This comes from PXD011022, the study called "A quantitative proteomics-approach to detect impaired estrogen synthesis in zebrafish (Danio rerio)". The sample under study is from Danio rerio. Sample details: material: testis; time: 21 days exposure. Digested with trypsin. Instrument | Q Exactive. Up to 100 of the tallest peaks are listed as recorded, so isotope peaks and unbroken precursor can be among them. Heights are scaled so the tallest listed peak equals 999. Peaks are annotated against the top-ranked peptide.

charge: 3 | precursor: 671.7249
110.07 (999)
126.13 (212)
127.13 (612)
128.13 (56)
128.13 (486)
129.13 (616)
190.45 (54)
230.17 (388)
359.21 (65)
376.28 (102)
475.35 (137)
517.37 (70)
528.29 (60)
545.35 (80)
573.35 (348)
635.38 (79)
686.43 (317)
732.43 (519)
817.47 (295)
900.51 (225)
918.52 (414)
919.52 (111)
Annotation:
376.28 → y1
475.35 → y2
635.38 → y3
732.43 → y4
359.21 → b1
573.35 → b3
686.43 → b4
817.47 → b5
918.52 → b6
528.29 → b7^2+
900.51 → b6-H2O
545.35 → a3
110.07 → immonium H
230.17 → tag ion
126.13 → tag reporter
127.13 → tag reporter
128.13 → tag reporter
128.13 → tag reporter
129.13 → tag reporter
919.52 → b6 iso1
Best hit: (+229.16)-ETIIMTHILPC(+57.02)VK(+229.16)
Assignment confidence: very high, 99%
Not ruled out: n/a
PTMs: a TMT 6/10/11-plex tag on the N-terminus, carbamidomethylation on C11 and a TMT 6/10/11-plex tag on K13; Molecular formula: C85[13C]8H159N19[15N]2O23S2; Share of listed intensity explained: 98%; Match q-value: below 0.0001; Measured neutral mass: 2012.153 Da; Stretches of unproven order: T2-I3